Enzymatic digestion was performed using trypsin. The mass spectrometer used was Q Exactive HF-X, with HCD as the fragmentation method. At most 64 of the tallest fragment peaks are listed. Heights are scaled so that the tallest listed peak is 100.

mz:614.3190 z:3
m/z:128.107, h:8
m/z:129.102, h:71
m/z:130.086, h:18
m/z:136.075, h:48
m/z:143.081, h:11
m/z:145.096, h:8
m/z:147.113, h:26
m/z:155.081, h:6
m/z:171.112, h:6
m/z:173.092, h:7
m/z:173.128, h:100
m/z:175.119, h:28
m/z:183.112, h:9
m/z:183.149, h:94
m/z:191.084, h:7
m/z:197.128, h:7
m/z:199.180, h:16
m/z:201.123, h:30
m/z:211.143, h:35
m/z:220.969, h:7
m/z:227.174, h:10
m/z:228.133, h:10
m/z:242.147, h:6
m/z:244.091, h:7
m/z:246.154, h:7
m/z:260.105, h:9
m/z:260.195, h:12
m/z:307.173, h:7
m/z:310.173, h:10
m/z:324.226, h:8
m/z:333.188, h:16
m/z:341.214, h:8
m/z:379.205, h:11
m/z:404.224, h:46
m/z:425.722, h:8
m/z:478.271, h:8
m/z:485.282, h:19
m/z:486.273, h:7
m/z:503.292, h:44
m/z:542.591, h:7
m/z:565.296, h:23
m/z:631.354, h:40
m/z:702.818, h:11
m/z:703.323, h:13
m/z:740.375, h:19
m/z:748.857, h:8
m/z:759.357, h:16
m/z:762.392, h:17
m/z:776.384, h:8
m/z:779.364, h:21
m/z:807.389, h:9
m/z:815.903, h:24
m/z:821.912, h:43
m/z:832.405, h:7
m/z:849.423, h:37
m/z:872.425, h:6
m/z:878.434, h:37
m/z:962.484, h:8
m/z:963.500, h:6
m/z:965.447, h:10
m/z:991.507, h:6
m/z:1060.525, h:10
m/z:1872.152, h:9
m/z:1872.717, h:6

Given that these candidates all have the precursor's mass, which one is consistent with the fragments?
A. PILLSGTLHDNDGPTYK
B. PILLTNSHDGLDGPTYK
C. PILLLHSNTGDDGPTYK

B, that is, PILLTNSHDGLDGPTYK. Matched fragment ions of the b and y series: 8 for A, 11 for B and 8 for C.

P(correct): 0.98
Assigned peaks: 129.102 y1-H2O, 130.086 y1-NH3, 136.075 Y immonium, 147.113 y1, 183.149 a2, 211.143 b2, 310.173 y2, 324.226 b3, 425.722 y8++, 565.296 y5, 702.818 y13++, 703.323 y13++ 13C, 759.357 y14++, 776.384 y7-NH3, 807.389 y15-NH3++, 815.903 y15++, 832.405 y8-H2O, 965.447 y9, 991.507 b9
Looks chimeric with: LQHVEDGVLSMQVASAR, charge 3, m/z 613.98; its peaks: 175.119 y1, 242.147 b2, 246.154 y2, 333.188 y3, 379.205 b3, 404.224 y4, 478.271 b4, 503.292 y5, 762.392 y7, 779.364 b7, 849.423 y8, 878.434 b8